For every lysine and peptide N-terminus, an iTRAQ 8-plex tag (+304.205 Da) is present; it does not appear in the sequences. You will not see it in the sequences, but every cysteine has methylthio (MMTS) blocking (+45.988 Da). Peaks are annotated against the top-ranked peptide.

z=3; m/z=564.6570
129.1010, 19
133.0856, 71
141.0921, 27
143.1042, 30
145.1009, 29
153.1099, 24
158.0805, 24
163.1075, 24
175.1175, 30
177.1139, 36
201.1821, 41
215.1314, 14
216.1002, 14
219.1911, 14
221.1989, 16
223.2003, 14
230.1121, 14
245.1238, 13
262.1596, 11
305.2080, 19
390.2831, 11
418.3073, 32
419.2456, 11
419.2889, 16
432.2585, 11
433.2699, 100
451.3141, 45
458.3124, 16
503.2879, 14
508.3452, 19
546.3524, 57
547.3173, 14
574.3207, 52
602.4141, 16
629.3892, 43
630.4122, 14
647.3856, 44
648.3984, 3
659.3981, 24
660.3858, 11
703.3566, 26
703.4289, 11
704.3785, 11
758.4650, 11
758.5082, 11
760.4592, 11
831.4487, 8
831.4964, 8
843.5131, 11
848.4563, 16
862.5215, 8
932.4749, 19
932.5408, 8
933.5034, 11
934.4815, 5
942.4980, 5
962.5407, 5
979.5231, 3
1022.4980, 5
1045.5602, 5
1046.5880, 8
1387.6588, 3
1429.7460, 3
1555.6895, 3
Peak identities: 175.1175 y1+, 245.1238 y2-NH3+, 433.2699 b1+, 503.2879 y4+, 546.3524 b2+, 574.3207 y5+, 629.3892 b3-H2O+, 843.5131 b5-H2O+, 932.4749 y8+, 1045.5602 y9+
Peptide: QLTLTQEALQSR, 0.99
Mods: only the fixed ones
Error: -1.7 ppm
Share of listed intensity explained: 27%
Protein: Golgin subfamily A member 3 (GOLGA3, Q08378)
Location: 725-736
Taxon: Homo sapiens

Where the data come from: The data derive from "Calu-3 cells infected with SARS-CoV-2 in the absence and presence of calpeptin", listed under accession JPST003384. Sample origin: Homo sapiens. Conditions of this sample: strain: Calu-3; material: cells. The digest was prepared with trypsin. Run on TripleTOF 5600.